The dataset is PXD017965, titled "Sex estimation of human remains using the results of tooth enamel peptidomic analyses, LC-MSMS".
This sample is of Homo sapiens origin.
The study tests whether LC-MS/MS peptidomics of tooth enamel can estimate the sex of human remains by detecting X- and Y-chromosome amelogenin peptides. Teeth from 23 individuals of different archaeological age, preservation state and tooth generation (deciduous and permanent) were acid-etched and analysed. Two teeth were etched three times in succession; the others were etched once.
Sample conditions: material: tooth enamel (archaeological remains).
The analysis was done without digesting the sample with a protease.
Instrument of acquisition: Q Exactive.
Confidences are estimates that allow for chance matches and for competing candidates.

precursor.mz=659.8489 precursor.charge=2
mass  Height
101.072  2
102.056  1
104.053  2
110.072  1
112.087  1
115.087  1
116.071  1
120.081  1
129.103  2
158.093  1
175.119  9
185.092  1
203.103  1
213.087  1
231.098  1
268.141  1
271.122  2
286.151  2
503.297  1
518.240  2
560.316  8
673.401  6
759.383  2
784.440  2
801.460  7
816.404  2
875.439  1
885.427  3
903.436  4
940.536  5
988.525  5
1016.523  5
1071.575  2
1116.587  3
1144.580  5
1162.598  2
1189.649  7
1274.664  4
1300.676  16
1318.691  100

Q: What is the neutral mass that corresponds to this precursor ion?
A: 1317.683 Da = 2 × (m/z − 1.00728).

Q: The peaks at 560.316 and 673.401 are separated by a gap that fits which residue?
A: The gap amounts to 113.085; the matching residue is leucine or isoleucine (L/I) at residue mass 113.084.

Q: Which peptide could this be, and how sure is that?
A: ETMRQLGSLQR
Conf.: 99%

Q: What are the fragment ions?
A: 101.072: Imm-Q | 102.056: a1 | 104.053: Imm-M | 112.087: Imm-R-NH3 | 158.093: y1-NH3 | 175.119: y1 | 203.103: a2 | 213.087: b2-H2O | 231.098: b2 | 286.151: y2-NH3 | 503.297: y4 | 518.240: b4 | 560.316: y5 | 673.401: y6 | 759.383: b6 | 784.440: y7-NH3 | 801.460: y7 | 816.404: b7 | 875.439: a8 | 885.427: b8-H2O | 903.436: b8 | 940.536: y8-NH3 | 988.525: a9 | 1016.523: b9 | 1071.575: y9-NH3 | 1116.587: a10 | 1144.580: b10 | 1189.649: y10 | 1318.691: p

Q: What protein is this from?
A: Ameloblastin (AMBN, Q9NP70), residues 45 to 55.

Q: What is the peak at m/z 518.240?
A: The peak at m/z 518.240 is assigned to b4, which represents the first 4 residues (ETMR), charge 1+.

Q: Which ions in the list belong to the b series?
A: b2, b4, b6, b7, b8, b9 and b10.